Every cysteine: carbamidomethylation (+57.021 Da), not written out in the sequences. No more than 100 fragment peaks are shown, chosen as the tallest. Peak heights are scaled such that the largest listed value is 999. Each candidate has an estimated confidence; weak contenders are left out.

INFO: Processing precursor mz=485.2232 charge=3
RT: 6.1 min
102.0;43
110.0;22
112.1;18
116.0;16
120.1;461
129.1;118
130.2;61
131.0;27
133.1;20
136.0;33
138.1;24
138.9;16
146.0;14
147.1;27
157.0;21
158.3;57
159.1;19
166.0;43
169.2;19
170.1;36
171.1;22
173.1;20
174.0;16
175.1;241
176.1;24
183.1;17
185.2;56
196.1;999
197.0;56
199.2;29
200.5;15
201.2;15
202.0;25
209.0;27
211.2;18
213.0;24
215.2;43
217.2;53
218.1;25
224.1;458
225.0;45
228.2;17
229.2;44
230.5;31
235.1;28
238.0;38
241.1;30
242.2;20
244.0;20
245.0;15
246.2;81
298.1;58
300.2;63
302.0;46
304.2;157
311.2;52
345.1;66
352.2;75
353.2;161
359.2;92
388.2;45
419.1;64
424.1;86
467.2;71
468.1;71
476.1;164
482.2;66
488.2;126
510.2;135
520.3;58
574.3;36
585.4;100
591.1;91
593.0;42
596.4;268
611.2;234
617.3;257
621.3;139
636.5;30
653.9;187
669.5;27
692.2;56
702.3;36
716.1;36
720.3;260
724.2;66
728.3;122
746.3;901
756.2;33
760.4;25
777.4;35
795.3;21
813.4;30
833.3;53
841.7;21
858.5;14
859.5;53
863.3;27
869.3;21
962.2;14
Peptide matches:
1. RFDGDELTTDER - 99%
Molecular formula: C59H92N18O25; Calculated monoisotopic mass: 1452.6481 Da; Error: -0.2 ppm; Explained intensity: 21%; Cleavages seen: 6 of 11; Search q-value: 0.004; Precursor neutral mass: 1452.648 Da
Peak identities: imm(F) = 120.1; a1 = 129.1; y1 = 175.1; y2 or b2 = 304.2; b4 = 476.1; y4 = 520.3; b5 = 591.1; y5 = 621.3; b6 = 720.3; b7 = 833.3; y7 = 863.3

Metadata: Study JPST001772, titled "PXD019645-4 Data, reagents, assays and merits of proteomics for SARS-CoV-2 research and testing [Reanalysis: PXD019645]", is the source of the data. Cell lysates digested, fractionated, analysed by LC-MS/MS on an Orbitrap Fusion Lumos. Proteolysis: trypsin. Tandem mass spectra were obtained on Orbitrap Fusion Lumos. Low-resolution MS/MS; allow 0.5 m/z on fragment masses.